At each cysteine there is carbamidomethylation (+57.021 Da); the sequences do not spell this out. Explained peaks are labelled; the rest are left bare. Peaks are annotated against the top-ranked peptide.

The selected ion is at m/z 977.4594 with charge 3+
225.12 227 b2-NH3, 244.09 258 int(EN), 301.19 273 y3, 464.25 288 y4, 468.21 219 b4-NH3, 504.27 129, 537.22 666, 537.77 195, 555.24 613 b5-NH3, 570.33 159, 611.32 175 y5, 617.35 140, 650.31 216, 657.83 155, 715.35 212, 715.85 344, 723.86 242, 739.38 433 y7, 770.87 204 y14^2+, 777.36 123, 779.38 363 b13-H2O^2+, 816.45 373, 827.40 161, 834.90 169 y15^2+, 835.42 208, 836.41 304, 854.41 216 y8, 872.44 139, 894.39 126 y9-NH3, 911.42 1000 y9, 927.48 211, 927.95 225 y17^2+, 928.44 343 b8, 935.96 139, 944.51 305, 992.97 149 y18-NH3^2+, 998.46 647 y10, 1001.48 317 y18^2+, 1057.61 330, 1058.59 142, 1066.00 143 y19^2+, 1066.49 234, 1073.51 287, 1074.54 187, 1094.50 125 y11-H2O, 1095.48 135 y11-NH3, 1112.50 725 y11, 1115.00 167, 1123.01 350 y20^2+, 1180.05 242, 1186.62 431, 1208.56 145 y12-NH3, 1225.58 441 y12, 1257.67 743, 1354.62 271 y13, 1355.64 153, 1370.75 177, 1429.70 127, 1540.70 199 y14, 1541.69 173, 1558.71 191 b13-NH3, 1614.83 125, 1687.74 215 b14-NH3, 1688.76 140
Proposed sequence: QLENSLNEFGEKWELNSGDGAFYGPK with an M+1 precursor 90%
PTMs: none
Formula: C131H189N33O44
Calculated monoisotopic mass: 2928.3566 Da
Explained intensity: 53%
Protein: Threonine--tRNA ligase 1, cytoplasmic (TARS1, P26639)
Protein positions: 518-543
Organism: Homo sapiens
Neutral mass: 2929.356 Da (M+1 peak)
Residues whose order the peaks leave open: Q1-L6, G10-E11, G20-A21, G24-K26

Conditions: Taxonomy: Homo sapiens. Experimental condition: run type: fraction series; strain: Hep3B; material: cells; health: hepatocellular carcinoma; method: Q Exactive, data-dependent LC-MS/MS; fraction: fraction 7. Tandem mass spectra were obtained by HCD.